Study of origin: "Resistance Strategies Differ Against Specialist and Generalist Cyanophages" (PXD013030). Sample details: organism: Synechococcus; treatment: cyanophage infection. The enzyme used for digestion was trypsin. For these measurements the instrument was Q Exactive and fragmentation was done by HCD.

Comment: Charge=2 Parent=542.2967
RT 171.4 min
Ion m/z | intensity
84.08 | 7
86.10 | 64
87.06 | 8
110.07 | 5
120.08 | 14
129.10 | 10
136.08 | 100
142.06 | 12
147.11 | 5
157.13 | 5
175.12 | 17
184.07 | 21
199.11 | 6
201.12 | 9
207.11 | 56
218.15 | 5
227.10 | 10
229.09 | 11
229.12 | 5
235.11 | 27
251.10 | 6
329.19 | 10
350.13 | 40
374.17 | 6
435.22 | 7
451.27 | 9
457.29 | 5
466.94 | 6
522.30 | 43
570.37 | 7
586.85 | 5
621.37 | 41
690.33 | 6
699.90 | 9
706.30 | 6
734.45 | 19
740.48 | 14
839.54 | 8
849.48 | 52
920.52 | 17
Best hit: YADLVAYLR, probability 99%
PTMs: none | Monoisotopic mass: 1082.5760 Da | Precursor mass error: +2.6 ppm | Share of listed intensity explained: 70% | Bonds covered: 7 of 8 | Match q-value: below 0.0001
What each peak is: immonium L/I (86.10) | immonium Y (136.08) | y1 (175.12) | int. DL-CO (201.12) | a2 (207.11) | int. DL (229.12) | b2 (235.11) | b3 (350.13) | y3 (451.27) | y4 (522.30) | y5 (621.37) | y6 (734.45) | y7 (849.48) | y8 (920.52)